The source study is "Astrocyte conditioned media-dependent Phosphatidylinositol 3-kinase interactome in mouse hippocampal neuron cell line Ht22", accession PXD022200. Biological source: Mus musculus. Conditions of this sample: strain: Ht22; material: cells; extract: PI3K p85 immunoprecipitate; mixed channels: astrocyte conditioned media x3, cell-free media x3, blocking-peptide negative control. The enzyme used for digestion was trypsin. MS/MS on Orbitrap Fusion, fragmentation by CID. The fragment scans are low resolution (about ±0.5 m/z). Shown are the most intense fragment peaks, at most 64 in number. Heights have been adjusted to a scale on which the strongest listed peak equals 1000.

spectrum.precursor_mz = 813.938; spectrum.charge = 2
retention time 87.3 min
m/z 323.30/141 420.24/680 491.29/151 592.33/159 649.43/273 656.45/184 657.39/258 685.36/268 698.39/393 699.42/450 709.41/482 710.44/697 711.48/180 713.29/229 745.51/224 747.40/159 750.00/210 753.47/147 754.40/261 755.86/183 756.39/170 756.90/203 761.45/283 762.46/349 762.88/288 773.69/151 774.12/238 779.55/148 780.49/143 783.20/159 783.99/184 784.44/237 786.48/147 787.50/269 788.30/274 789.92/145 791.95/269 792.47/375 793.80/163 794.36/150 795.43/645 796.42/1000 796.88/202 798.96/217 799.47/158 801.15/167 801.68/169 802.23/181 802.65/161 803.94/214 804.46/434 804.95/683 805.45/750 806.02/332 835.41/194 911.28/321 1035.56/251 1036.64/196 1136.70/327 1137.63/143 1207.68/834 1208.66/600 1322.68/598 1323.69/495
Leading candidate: (itraq8)-DATSLNQAALYR - 90%
Bonds covered: 4 of 11
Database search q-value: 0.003
Protein: Peroxisomal multifunctional enzyme type 2 (Hsd17b4, P51660)
Protein positions: 494-505
Taxon: Mus musculus
Neutral mass: 1625.861 Da
Residues whose order the peaks leave open: S4-L5, N6-R12
Matched peaks: 1207.68 y11, 804.95 p-H2O²⁺, 420.24 b1, 1208.66 y11 M+1, 792.47 b5, 1136.70 y10, 1035.56 y9, 1036.64 y9 M+1, 835.41 y7, 592.33 b3, 491.29 b2, 1137.63 y10 M+1